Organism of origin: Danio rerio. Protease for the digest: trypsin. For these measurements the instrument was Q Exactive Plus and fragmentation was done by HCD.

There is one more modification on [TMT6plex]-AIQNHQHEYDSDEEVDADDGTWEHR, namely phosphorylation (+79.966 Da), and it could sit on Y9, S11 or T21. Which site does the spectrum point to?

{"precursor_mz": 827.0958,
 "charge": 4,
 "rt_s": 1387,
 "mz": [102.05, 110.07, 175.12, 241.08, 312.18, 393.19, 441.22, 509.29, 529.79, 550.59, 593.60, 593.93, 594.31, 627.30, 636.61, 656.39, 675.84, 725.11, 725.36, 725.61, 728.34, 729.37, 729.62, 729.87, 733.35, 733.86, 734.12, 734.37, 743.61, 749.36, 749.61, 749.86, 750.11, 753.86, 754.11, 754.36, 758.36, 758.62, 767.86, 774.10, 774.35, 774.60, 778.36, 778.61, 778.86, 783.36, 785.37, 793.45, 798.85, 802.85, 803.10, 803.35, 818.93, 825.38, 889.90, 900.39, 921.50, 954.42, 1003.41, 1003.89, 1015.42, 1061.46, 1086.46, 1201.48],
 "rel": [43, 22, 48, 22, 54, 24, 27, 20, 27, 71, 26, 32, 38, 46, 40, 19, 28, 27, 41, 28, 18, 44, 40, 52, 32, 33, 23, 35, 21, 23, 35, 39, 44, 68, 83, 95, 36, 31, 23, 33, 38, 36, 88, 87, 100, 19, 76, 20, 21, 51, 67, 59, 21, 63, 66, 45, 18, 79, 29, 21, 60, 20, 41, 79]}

The peptide is [TMT6plex]-AIQNHQHEYDS[Phospho]DEEVDADDGTWEHR; the site is S11. On the basis of b9++ at 675.84 and b10++ at 733.35, the site that fits is S11, not Y9. Supporting ion data: y6+ at 785.37, y8+ at 1015.42 and y10+ at 1201.48. Fit: S11, not T21.

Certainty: 0.99
Annotated peaks:
- E immonium, 102.05
- H immonium, 110.07
- y1+, 175.12
- y2+, 312.18
- y6++, 393.19
- y3+, 441.22
- b7++, 529.79
- b8++, 594.31
- y4+, 627.30
- b4+, 656.39
- b9++, 675.84
- y5+, 728.34
- b10++, 733.35
- b10++ isotope, 733.86
- b11-H3PO4++, 767.86
- y6+, 785.37
- b5+, 793.45
- b12-H3PO4++, 825.38
- b13-H3PO4++, 889.90
- y7+, 900.39
- b6+, 921.50
- b14-H3PO4++, 954.42
- b14++, 1003.41
- y8+, 1015.42
- b16-H3PO4++, 1061.46
- y9+, 1086.46
- y10+, 1201.48